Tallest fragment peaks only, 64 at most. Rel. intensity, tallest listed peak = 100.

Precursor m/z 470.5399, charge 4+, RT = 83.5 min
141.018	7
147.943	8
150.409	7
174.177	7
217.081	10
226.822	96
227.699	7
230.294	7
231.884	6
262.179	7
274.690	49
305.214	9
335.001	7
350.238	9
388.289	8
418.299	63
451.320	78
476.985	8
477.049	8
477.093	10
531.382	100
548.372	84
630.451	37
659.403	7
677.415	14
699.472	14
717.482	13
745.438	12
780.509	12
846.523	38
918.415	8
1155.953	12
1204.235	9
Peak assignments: 531.38 [b2+] | 548.37 [y2+] | 451.32 [y1+] | 418.30 [b1+] | 274.69 [y2++] | 846.52 [b5+] | 630.45 [b3+] | 699.47 [b4-H2O+] | 677.42 [y3+] | 717.48 [b4+] | 217.08 [int. SE] | 305.21 [intact tag] | 659.40 [y3-H2O+]
Plausible peptides:
1. (+304.21)-LLVSELSGVEPK(+304.21) (prob. 99%)
Modified residues: a TMTpro tag on the N-terminus and a TMTpro tag on K12 | Molecular formula: C73[13C]14H149N15[15N]4O25 | Theoretical neutral mass: 1878.1323 Da | Mass error: -1.0 ppm | Matched intensity: 67% | Bonds covered: 8 of 11 | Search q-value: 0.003 | Neutral mass: 1878.130 Da

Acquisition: Digest: trypsin. Source instrument: Orbitrap Fusion Lumos.